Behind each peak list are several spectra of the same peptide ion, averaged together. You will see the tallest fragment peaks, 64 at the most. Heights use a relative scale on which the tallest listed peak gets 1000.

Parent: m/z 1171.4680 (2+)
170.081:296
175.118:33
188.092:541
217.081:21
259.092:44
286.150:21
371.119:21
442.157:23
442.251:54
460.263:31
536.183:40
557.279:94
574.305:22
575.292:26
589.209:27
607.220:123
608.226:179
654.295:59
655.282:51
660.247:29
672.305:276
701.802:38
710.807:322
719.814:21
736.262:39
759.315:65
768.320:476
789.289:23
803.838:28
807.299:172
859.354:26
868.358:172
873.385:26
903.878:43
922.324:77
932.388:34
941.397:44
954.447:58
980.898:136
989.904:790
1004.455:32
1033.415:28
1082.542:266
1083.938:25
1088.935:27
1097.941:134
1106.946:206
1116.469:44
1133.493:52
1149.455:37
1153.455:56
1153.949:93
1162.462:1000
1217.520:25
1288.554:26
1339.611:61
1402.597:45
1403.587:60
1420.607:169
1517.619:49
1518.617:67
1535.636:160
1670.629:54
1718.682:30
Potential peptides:
1. ERRDDFANETADDAEAGDSEE (prob. 99%)
Formula: C91H136N28O45 | Theoretical neutral mass: 2340.9214 Da | Explained intensity: 75% | Cleavages seen: 16 of 20 | Protein match: Small ribosomal subunit protein bS6 (rpsF, P02358) | Location: 111-131 | Protein's organism: Escherichia coli
Peaks accounted for:
- 217.081: int SE
- 259.092: y2-H2O
- 286.150: b2
- 442.251: b3
- 536.183: y5
- 557.279: b4
- 589.209: y6-H2O
- 607.220: y6
- 654.295: b5-H2O
- 655.282: b5-NH3
- 672.305: b5
- 701.802: b12-H2O²⁺
- 710.807: b12²⁺
- 736.262: y7
- 759.315: b13-H2O²⁺
- 768.320: b13²⁺
- 789.289: y8-H2O
- 803.838: b14²⁺
- 807.299: y8
- 859.354: b15-H2O²⁺
- 868.358: b15²⁺
- 873.385: b7-NH3
- 903.878: b16²⁺
- 922.324: y9
- 932.388: b17²⁺
- 980.898: b18-H2O²⁺
- 989.904: b18²⁺
- 1004.455: b8
- 1033.415: b19²⁺
- 1088.935: b20-H2O²⁺
- 1097.941: b20²⁺
- 1106.946: y20²⁺
- 1116.469: b9-NH3
- 1133.493: b9
- 1162.462: parent-H2O²⁺
- 1217.520: b10-NH3
- 1288.554: b11-NH3
- 1402.597: b12-H2O
- 1403.587: b12-NH3
- 1420.607: b12
- 1517.619: b13-H2O
- 1518.617: b13-NH3
- 1535.636: b13
- 1670.629: y16
- 1718.682: b15-NH3

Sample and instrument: The sample was sourced from Escherichia coli. MS2 fragmentation method: HCD.